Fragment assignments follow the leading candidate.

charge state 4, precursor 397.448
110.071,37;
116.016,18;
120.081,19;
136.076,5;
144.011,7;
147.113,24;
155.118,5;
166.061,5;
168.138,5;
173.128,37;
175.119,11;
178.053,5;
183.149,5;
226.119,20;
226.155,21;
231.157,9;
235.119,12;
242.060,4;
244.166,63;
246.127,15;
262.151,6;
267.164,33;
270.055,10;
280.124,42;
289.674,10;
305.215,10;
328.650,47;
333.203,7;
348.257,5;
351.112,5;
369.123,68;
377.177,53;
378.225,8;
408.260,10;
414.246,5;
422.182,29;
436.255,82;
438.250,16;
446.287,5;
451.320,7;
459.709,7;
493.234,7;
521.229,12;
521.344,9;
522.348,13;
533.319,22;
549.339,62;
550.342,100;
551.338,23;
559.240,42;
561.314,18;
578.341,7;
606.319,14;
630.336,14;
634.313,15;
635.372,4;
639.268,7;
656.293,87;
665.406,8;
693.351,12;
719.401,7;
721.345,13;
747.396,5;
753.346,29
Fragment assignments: y_1 +R (175.12); y_2 +S (262.15); y_3 +C[Carbamidomethyl] (422.18); y_4 +H (559.24); y_4++ (280.12); y_5 +P (656.29); y_5++ (328.65); y_6 +P (753.35); y_6++ (377.18); b_4 (414.25); b_5 +F (561.31); b_6 +C[Carbamidomethyl] (721.35); y_5-NH3 (639.27); a_2 (173.13); a_5 (533.32); a_6 (693.35); internal RGFC[Carbamidomethyl] (521.23); imm. H (110.07); imm. F (120.08)
Sequence: SIRGFC[Carbamidomethyl]LPPHC[Carbamidomethyl]SR (almost certain)
PTMs: carbamidomethylation on C6 and carbamidomethylation on C11; Formula: C67H107N23O18S2; Calculated mass: 1585.7606 Da; Cleavages seen: 9 of 12; Taxon: Mus musculus; Measured neutral mass: 1585.763 Da; Residues whose order the peaks leave open: S1-G4

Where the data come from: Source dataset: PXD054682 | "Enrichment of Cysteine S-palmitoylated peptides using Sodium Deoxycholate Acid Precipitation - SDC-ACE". The study covers Acyrthosiphon pisum and Mus musculus. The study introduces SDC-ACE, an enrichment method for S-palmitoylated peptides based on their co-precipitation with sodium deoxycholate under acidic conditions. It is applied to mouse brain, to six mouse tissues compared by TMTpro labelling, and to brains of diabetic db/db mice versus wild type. Recorded for this sample: material: tissue membrane protein fraction (pooled TMT mix of six tissues); tmt channels: kidney, heart, brain, liver, brown adipose tissue, white adipose tissue (2 replicates each), tissue mixture; extract: SDC-ACE enriched de-palmitoylated peptides; method: TMTpro labelling, high pH RP fractionation, Orbitrap Exploris 480, HCD; fraction: high pH fraction 04. Proteolysis was carried out with trypsin. Method used for fragmentation: HCD.